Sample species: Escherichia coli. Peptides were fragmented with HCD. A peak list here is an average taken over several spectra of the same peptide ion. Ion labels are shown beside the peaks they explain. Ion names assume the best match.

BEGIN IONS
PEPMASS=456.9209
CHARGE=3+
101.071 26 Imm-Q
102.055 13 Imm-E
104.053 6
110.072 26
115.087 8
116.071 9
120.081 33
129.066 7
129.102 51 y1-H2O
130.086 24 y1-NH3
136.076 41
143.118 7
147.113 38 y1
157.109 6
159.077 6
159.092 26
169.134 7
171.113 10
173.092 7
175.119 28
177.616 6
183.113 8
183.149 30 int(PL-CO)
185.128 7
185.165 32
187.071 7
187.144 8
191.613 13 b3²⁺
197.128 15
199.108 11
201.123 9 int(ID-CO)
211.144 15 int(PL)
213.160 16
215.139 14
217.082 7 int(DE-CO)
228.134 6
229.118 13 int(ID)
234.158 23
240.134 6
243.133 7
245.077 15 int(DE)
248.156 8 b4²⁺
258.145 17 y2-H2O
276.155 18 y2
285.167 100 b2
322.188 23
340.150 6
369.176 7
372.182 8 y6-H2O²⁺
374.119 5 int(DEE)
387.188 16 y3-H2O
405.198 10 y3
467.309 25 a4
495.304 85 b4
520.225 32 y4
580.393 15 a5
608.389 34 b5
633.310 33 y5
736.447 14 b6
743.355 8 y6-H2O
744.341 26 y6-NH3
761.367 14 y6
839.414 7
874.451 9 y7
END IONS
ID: RQPLLQIDEEK 99%
Modified residues: none
Chemical formula: C59H101N17O20
Theoretical neutral mass: 1367.7409 Da
Order not fixed by the main ion series: R1-Q2